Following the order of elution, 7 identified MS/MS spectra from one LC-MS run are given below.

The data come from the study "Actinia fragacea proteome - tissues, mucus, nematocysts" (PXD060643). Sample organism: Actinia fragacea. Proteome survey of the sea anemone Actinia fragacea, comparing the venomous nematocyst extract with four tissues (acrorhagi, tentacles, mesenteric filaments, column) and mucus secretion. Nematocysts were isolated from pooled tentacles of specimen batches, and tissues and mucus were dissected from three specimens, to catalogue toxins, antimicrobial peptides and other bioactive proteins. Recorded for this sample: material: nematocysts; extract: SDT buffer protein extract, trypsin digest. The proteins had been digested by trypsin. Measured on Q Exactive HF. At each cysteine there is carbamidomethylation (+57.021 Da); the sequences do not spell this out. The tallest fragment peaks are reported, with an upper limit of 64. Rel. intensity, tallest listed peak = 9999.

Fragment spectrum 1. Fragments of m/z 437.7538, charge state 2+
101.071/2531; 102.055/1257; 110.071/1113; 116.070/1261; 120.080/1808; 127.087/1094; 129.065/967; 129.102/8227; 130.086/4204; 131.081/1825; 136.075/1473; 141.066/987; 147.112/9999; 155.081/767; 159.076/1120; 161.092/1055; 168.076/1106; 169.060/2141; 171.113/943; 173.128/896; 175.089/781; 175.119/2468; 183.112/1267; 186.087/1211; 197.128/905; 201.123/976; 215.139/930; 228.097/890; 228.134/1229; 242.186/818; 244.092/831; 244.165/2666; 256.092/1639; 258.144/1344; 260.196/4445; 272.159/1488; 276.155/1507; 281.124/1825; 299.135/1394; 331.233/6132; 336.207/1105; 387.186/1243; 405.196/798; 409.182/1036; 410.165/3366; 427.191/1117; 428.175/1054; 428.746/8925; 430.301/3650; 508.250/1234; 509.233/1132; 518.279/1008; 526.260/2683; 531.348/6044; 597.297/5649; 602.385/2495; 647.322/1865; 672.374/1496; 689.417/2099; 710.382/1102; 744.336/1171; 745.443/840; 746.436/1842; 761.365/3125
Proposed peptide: QGSATVALK, firm
Modifications: none
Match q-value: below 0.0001
Assignments:
101.071/2531 a1; 102.055/1257 ?; 110.071/1113 ?; 116.070/1261 ?; 120.080/1808 ?; 127.087/1094 ?; 129.065/967 ?; 129.102/8227 y1-H2O; 130.086/4204 y1-NH3; 131.081/1825 int. SA-CO; 136.075/1473 ?; 141.066/987 int. SA-H2O; 147.112/9999 y1; 155.081/767 ?; 159.076/1120 int. SA; 161.092/1055 ?; 168.076/1106 b2-H2O; 169.060/2141 b2-NH3; 171.113/943 int. VA; 173.128/896 int. TV-CO; 175.089/781 ?; 175.119/2468 ?; 183.112/1267 int. TV-H2O; 186.087/1211 b2; 197.128/905 ?; 201.123/976 int. TV; 215.139/930 ?; 228.097/890 ?; 228.134/1229 ?; 242.186/818 y2-H2O; 244.092/831 ?; 244.165/2666 ?; 256.092/1639 b3-NH3; 258.144/1344 ?; 260.196/4445 y2; 272.159/1488 int. ATV; 276.155/1507 ?; 281.124/1825 ?; 299.135/1394 ?; 331.233/6132 y3; 336.207/1105 y7-H2O^2+; 387.186/1243 ?; 405.196/798 ?; 409.182/1036 ?; 410.165/3366 ?; 427.191/1117 b5-H2O; 428.175/1054 b5-NH3; 428.746/8925 precursor-H2O^2+; 430.301/3650 y4; 508.250/1234 ?; 509.233/1132 ?; 518.279/1008 ?; 526.260/2683 b6-H2O; 531.348/6044 y5; 597.297/5649 b7-H2O; 602.385/2495 y6; 647.322/1865 ?; 672.374/1496 ?; 689.417/2099 y7; 710.382/1102 b8-H2O; 744.336/1171 ?; 745.443/840 ?; 746.436/1842 y8; 761.365/3125 ?

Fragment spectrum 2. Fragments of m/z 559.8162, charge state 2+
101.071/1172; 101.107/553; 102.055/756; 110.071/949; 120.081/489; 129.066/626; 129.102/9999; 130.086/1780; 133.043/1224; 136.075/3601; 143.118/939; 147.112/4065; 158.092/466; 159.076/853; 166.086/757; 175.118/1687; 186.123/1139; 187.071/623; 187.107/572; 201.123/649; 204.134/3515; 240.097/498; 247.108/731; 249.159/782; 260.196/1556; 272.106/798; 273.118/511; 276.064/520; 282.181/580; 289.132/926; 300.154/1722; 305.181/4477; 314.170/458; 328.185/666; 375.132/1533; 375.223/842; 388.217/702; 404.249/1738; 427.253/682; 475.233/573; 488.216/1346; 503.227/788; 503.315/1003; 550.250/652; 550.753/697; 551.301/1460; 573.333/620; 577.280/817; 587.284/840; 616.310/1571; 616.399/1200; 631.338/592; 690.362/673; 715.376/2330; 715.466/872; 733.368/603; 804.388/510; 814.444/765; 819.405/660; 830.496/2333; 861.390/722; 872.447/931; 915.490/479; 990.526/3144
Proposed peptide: KCDVIVVTGK, firm
Modifications: only the fixed ones
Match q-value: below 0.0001
Assignments:
101.071/1172 ?; 101.107/553 a1; 102.055/756 ?; 110.071/949 ?; 120.081/489 ?; 129.066/626 ?; 129.102/9999 y1-H2O; 130.086/1780 y1-NH3; 133.043/1224 imm C(cam); 136.075/3601 ?; 143.118/939 ?; 147.112/4065 y1; 158.092/466 ?; 159.076/853 int. TG; 166.086/757 ?; 175.118/1687 ?; 186.123/1139 y2-H2O; 187.071/623 ?; 187.107/572 y2-NH3; 201.123/649 int. VT; 204.134/3515 y2; 240.097/498 ?; 247.108/731 ?; 249.159/782 ?; 260.196/1556 ?; 272.106/798 b2-NH3; 273.118/511 ?; 276.064/520 int. CD; 282.181/580 ?; 289.132/926 b2; 300.154/1722 ?; 305.181/4477 y3; 314.170/458 ?; 328.185/666 int. DVI; 375.132/1533 int. CDV; 375.223/842 ?; 388.217/702 ?; 404.249/1738 y4; 427.253/682 int. DVIV; 475.233/573 a4; 488.216/1346 int. CDVI; 503.227/788 b4; 503.315/1003 y5; 550.250/652 ?; 550.753/697 ?; 551.301/1460 precursor-NH3^2+; 573.333/620 ?; 577.280/817 ?; 587.284/840 ?; 616.310/1571 b5; 616.399/1200 y6; 631.338/592 ?; 690.362/673 ?; 715.376/2330 b6; 715.466/872 y7; 733.368/603 ?; 804.388/510 ?; 814.444/765 b7; 819.405/660 ?; 830.496/2333 y8; 861.390/722 ?; 872.447/931 ?; 915.490/479 b8; 990.526/3144 y9

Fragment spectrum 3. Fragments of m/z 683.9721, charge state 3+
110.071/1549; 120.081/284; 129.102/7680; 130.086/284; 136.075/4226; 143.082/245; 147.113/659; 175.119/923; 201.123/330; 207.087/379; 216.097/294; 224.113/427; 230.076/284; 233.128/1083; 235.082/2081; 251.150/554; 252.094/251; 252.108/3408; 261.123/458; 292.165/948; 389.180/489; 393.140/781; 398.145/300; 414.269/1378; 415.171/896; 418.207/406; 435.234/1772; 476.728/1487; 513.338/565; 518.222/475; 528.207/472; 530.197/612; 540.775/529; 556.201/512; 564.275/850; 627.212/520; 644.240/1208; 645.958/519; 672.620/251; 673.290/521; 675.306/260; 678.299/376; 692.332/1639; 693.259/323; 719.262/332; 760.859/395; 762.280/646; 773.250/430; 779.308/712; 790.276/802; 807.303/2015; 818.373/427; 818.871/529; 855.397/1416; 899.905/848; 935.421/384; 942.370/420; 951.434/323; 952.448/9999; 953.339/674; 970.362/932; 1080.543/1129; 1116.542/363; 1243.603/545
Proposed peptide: NHYDNYYKPYQEPYR, firm
Modifications: none
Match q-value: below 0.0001
Assignments:
110.071/1549 imm H; 120.081/284 ?; 129.102/7680 ?; 130.086/284 ?; 136.075/4226 imm Y; 143.082/245 ?; 147.113/659 ?; 175.119/923 y1; 201.123/330 ?; 207.087/379 ?; 216.097/294 ?; 224.113/427 a2; 230.076/284 int. DN; 233.128/1083 int. PY-CO; 235.082/2081 b2-NH3; 251.150/554 ?; 252.094/251 ?; 252.108/3408 b2; 261.123/458 int. PY; 292.165/948 int. YK; 389.180/489 int. PYQ; 393.140/781 int. YDN; 398.145/300 b3-NH3; 414.269/1378 ?; 415.171/896 b3; 418.207/406 y3-NH3; 435.234/1772 y3; 476.728/1487 y7^2+; 513.338/565 ?; 518.222/475 int. PYQE; 528.207/472 ?; 530.197/612 b4; 540.775/529 y8^2+; 556.201/512 int. YDNY; 564.275/850 y4; 627.212/520 b5-NH3; 644.240/1208 b5; 645.958/519 y14^3+; 672.620/251 ?; 673.290/521 ?; 675.306/260 y5-NH3; 678.299/376 precursor-NH3^3+; 692.332/1639 y5; 693.259/323 ?; 719.262/332 ?; 760.859/395 y11^2+; 762.280/646 ?; 773.250/430 ?; 779.308/712 a6; 790.276/802 b6-NH3; 807.303/2015 b6; 818.373/427 y12^2+; 818.871/529 y12^2+ 13C; 855.397/1416 y6; 899.905/848 y13^2+; 935.421/384 y7-NH3; 942.370/420 a7; 951.434/323 ?; 952.448/9999 y7; 953.339/674 b7-NH3; 970.362/932 b7; 1080.543/1129 y8; 1116.542/363 ?; 1243.603/545 y9

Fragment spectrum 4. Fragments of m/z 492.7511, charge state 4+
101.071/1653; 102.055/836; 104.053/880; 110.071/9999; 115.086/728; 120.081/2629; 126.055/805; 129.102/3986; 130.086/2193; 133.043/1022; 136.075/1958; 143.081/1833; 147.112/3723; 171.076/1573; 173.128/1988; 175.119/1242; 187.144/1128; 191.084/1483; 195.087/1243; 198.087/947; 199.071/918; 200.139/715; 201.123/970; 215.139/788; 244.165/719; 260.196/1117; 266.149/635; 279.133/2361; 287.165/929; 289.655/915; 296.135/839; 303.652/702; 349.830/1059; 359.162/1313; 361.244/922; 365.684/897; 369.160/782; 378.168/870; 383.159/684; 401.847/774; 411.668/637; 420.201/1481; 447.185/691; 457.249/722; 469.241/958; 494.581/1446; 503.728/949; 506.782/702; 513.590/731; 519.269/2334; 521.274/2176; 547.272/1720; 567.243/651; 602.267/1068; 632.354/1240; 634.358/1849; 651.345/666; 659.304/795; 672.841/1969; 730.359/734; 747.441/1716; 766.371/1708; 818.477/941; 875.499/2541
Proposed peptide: QSITGHSMGGHGALICTLK, firm
Modifications: only the fixed ones
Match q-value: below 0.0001
Assignments:
101.071/1653 a1; 102.055/836 ?; 104.053/880 imm M; 110.071/9999 imm H; 115.086/728 ?; 120.081/2629 ?; 126.055/805 ?; 129.102/3986 y1-H2O; 130.086/2193 y1-NH3; 133.043/1022 imm C(cam); 136.075/1958 ?; 143.081/1833 ?; 147.112/3723 y1; 171.076/1573 ?; 173.128/1988 int. SI-CO; 175.119/1242 ?; 187.144/1128 int. IT-CO; 191.084/1483 ?; 195.087/1243 int. GH; 198.087/947 b2-H2O; 199.071/918 b2-NH3; 200.139/715 ?; 201.123/970 int. SI; 215.139/788 int. IT; 244.165/719 ?; 260.196/1117 y2; 266.149/635 ?; 279.133/2361 ?; 287.165/929 ?; 289.655/915 ?; 296.135/839 int. TGH; 303.652/702 b6-H2O^2+; 349.830/1059 ?; 359.162/1313 ?; 361.244/922 y3; 365.684/897 ?; 369.160/782 ?; 378.168/870 ?; 383.159/684 ?; 401.847/774 ?; 411.668/637 ?; 420.201/1481 ?; 447.185/691 ?; 457.249/722 ?; 469.241/958 b5-H2O; 494.581/1446 y14^3+; 503.728/949 ?; 506.782/702 y9^2+; 513.590/731 y15^3+; 519.269/2334 ?; 521.274/2176 y4; 547.272/1720 y16^3+; 567.243/651 b12-NH3^2+; 602.267/1068 b13-H2O^2+; 632.354/1240 ?; 634.358/1849 y5; 651.345/666 ?; 659.304/795 b14-NH3^2+; 672.841/1969 y13^2+; 730.359/734 ?; 747.441/1716 y6; 766.371/1708 ?; 818.477/941 y7; 875.499/2541 y8

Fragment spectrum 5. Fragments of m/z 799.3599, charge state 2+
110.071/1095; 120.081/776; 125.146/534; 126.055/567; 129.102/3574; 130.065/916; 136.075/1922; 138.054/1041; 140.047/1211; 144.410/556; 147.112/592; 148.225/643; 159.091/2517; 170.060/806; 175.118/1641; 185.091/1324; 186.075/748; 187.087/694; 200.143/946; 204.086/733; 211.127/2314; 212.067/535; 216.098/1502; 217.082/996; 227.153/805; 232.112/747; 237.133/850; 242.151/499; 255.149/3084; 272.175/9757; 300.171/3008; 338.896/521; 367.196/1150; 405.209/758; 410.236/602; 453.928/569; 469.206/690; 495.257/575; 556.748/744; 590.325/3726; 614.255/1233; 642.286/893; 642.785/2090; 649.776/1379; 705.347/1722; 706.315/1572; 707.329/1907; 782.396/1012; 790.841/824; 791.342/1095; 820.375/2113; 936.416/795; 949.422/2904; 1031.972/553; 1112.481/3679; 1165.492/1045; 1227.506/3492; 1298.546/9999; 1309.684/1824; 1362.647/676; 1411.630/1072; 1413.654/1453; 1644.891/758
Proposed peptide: WLADYEDDGKTER, firm
Modifications: none
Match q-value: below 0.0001
Assignments:
110.071/1095 ?; 120.081/776 ?; 125.146/534 ?; 126.055/567 ?; 129.102/3574 ?; 130.065/916 ?; 136.075/1922 imm Y; 138.054/1041 ?; 140.047/1211 ?; 144.410/556 ?; 147.112/592 ?; 148.225/643 ?; 159.091/2517 imm W; 170.060/806 ?; 175.118/1641 y1; 185.091/1324 ?; 186.075/748 ?; 187.087/694 ?; 200.143/946 ?; 204.086/733 ?; 211.127/2314 ?; 212.067/535 ?; 216.098/1502 ?; 217.082/996 ?; 227.153/805 ?; 232.112/747 ?; 237.133/850 ?; 242.151/499 ?; 255.149/3084 ?; 272.175/9757 a2; 300.171/3008 b2; 338.896/521 ?; 367.196/1150 ?; 405.209/758 y3; 410.236/602 ?; 453.928/569 ?; 469.206/690 ?; 495.257/575 ?; 556.748/744 y9^2+; 590.325/3726 y5; 614.255/1233 y10^2+; 642.286/893 ?; 642.785/2090 ?; 649.776/1379 y11^2+; 705.347/1722 y6; 706.315/1572 y12^2+; 707.329/1907 ?; 782.396/1012 ?; 790.841/824 precursor-NH3^2+; 791.342/1095 precursor-NH3^2+ 13C; 820.375/2113 y7; 936.416/795 ?; 949.422/2904 y8; 1031.972/553 ?; 1112.481/3679 y9; 1165.492/1045 ?; 1227.506/3492 y10; 1298.546/9999 y11; 1309.684/1824 ?; 1362.647/676 ?; 1411.630/1072 y12; 1413.654/1453 ?; 1644.891/758 ?

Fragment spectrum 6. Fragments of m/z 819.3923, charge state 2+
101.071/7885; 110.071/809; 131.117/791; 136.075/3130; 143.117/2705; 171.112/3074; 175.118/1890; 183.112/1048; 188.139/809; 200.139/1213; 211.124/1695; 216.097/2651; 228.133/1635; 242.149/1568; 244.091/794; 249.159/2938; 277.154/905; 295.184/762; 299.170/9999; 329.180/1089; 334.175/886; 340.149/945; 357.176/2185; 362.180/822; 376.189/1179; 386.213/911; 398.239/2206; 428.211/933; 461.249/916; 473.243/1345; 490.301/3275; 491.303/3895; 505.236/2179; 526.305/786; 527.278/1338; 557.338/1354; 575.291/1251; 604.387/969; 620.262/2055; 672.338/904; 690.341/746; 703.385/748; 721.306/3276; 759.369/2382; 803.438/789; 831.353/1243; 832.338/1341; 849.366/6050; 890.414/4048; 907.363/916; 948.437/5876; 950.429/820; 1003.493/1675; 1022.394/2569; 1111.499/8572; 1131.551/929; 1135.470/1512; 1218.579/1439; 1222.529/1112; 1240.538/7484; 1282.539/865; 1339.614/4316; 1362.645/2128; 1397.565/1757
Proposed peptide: GLQVEYVQTDENSR, firm
Modifications: none
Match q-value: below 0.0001
Assignments:
101.071/7885 imm Q; 110.071/809 ?; 131.117/791 ?; 136.075/3130 imm Y; 143.117/2705 a2; 171.112/3074 b2; 175.118/1890 y1; 183.112/1048 ?; 188.139/809 ?; 200.139/1213 int. QV-CO; 211.124/1695 ?; 216.097/2651 int. EN-CO; 228.133/1635 int. QV; 242.149/1568 int. LQ; 244.091/794 int. EN; 249.159/2938 ?; 277.154/905 ?; 295.184/762 ?; 299.170/9999 b3; 329.180/1089 int. VQT; 334.175/886 ?; 340.149/945 ?; 357.176/2185 int. QVE; 362.180/822 ?; 376.189/1179 y3; 386.213/911 ?; 398.239/2206 b4; 428.211/933 ?; 461.249/916 ?; 473.243/1345 ?; 490.301/3275 ?; 491.303/3895 ?; 505.236/2179 y4; 526.305/786 ?; 527.278/1338 b5; 557.338/1354 ?; 575.291/1251 ?; 604.387/969 ?; 620.262/2055 y5; 672.338/904 b6-H2O; 690.341/746 b6; 703.385/748 ?; 721.306/3276 y6; 759.369/2382 ?; 803.438/789 ?; 831.353/1243 y7-H2O; 832.338/1341 y7-NH3; 849.366/6050 y7; 890.414/4048 ?; 907.363/916 ?; 948.437/5876 y8; 950.429/820 ?; 1003.493/1675 ?; 1022.394/2569 ?; 1111.499/8572 y9; 1131.551/929 ?; 1135.470/1512 ?; 1218.579/1439 ?; 1222.529/1112 y10-H2O; 1240.538/7484 y10; 1282.539/865 ?; 1339.614/4316 y11; 1362.645/2128 ?; 1397.565/1757 ?

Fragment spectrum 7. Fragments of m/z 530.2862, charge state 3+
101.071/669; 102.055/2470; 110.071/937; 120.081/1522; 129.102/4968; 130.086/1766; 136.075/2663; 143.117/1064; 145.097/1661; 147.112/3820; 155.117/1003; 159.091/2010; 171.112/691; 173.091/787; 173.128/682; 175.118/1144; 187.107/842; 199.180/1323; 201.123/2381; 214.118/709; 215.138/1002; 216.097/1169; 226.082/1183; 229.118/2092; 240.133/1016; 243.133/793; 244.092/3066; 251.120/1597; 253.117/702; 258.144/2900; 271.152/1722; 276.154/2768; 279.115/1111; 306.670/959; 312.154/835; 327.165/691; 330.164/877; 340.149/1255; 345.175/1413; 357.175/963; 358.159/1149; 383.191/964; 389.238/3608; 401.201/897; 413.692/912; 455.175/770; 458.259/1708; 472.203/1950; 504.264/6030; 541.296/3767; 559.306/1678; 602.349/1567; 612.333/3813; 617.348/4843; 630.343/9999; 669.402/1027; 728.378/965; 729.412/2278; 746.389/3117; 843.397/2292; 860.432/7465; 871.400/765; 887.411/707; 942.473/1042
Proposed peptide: KTDLTAVNELDLEK, firm
Modifications: none
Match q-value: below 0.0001
Assignments:
101.071/669 ?; 102.055/2470 imm E; 110.071/937 ?; 120.081/1522 ?; 129.102/4968 y1-H2O; 130.086/1766 y1-NH3; 136.075/2663 ?; 143.117/1064 int. AV-CO; 145.097/1661 ?; 147.112/3820 y1; 155.117/1003 ?; 159.091/2010 ?; 171.112/691 int. AV; 173.091/787 b3^2+; 173.128/682 ?; 175.118/1144 ?; 187.107/842 ?; 199.180/1323 ?; 201.123/2381 int. DL-CO; 214.118/709 int. VN; 215.138/1002 int. LT; 216.097/1169 int. NE-CO; 226.082/1183 int. NE-H2O; 229.118/2092 int. DL; 240.133/1016 ?; 243.133/793 int. EL; 244.092/3066 int. NE; 251.120/1597 ?; 253.117/702 ?; 258.144/2900 y2-H2O; 271.152/1722 b5-H2O^2+; 276.154/2768 y2; 279.115/1111 ?; 306.670/959 b6-H2O^2+; 312.154/835 int. TDL-H2O; 327.165/691 b3-H2O; 330.164/877 int. TDL; 340.149/1255 int. ELD-H2O; 345.175/1413 b3; 357.175/963 int. NEL; 358.159/1149 int. ELD; 383.191/964 ?; 389.238/3608 y3; 401.201/897 int. DLTA; 413.692/912 ?; 455.175/770 ?; 458.259/1708 b4; 472.203/1950 int. NELD; 504.264/6030 y4; 541.296/3767 b5-H2O; 559.306/1678 b5; 602.349/1567 a6; 612.333/3813 b6-H2O; 617.348/4843 y5; 630.343/9999 b6; 669.402/1027 ?; 728.378/965 y6-H2O; 729.412/2278 b7; 746.389/3117 y6; 843.397/2292 ?; 860.432/7465 y7; 871.400/765 ?; 887.411/707 ?; 942.473/1042 y8-NH3